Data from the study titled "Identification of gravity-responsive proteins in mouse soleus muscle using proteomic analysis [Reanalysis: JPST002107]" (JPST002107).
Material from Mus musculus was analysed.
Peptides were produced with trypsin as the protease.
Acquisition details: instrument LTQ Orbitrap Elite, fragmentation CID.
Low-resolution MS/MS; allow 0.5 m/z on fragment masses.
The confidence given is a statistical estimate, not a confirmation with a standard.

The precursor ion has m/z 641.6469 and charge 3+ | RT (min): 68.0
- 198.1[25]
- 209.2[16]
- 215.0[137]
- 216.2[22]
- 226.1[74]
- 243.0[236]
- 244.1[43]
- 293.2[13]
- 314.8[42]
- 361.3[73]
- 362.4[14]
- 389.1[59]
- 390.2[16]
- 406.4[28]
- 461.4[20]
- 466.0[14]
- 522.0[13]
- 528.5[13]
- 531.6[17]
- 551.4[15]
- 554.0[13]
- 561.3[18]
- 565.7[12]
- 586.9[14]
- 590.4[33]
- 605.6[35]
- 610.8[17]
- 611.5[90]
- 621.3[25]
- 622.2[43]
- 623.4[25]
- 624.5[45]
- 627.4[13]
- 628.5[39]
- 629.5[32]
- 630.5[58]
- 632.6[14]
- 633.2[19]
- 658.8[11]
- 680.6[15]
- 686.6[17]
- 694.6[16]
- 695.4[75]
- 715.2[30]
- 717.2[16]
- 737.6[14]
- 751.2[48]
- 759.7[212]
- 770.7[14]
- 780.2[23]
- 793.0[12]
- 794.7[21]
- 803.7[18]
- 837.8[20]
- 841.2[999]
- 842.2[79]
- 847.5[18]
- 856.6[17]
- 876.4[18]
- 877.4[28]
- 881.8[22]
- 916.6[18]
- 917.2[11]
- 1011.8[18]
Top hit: (+57.02)-NAYEESLEHLETFKR, probability 80%
Neutral mass: 1921.919 Da
Annotation:
* 215.0 = a2
* 243.0 = b2
* 389.1 = b3-NH3
* 390.2 = b3-NH3 M+1
* 622.2 = b10++
* 630.5 = y10++
* 751.2 = b6
* 759.7 = y12++
* 841.2 = y13++